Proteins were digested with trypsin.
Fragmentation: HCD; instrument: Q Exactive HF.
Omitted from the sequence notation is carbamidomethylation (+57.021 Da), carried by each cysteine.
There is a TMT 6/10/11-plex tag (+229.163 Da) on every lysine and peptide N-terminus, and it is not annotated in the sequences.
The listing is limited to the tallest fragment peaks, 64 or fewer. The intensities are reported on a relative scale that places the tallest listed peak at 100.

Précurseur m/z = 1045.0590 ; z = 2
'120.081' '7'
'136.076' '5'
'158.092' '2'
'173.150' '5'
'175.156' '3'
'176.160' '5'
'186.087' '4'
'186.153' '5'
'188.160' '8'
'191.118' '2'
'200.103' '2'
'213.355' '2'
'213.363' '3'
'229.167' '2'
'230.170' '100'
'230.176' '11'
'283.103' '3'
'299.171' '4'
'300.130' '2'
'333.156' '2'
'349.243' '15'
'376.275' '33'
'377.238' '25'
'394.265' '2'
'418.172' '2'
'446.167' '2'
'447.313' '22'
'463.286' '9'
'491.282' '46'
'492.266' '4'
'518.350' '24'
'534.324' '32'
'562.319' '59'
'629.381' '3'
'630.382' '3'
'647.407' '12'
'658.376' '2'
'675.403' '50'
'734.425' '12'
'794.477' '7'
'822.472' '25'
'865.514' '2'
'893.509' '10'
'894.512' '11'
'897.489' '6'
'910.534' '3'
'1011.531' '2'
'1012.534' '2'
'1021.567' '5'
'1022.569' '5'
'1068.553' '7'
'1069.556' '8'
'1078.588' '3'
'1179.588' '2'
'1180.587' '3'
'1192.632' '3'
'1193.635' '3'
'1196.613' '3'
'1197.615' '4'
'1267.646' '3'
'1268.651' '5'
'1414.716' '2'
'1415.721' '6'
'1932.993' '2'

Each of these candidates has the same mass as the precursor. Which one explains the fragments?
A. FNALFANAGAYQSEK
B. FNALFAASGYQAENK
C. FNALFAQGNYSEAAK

C
Matches among the b and y ions: 12 for A, 10 for B and 19 for C.

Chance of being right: 99%
Peak identities: 376.275: y(1) +K | 447.313: y(2) +A | 518.350: y(3) +A | 734.425: y(5) +SE | 897.489: y(6) +Y | 1011.531: y(7) +N | 1068.553: y(8) +G | 1196.613: y(9) +Q | 1267.646: y(10) +A | 1414.716: y(11) +F | 377.238: b(1) +F | 491.282: b(2) +N | 562.319: b(3) +A | 675.403: b(4) +L | 822.472: b(5) +F | 893.509: b(6) +A | 1021.567: b(7) +Q | 1078.588: b(8) +G | 1192.632: b(9) +N | 629.381: y(4)-18 | 1179.588: y(9)-17 | 658.376: b(4)-17 | 349.243: a(1) | 463.286: a(2) | 534.324: a(3) | 647.407: a(4) | 794.477: a(5) | 865.514: a(6) | 158.092: internal NA-28 | 186.087: internal NA | 200.103: internal AQ | 299.171: internal NAL | 300.130: internal QGN | 120.081: imm(F) | 136.076: imm(Y) | 230.170: cleaved tag | 894.512: b(6) isotope | 1012.534: y(7) isotope | 1022.569: b(7) isotope | 1069.556: y(8) isotope | 1193.635: b(9) isotope | 1268.651: y(10) isotope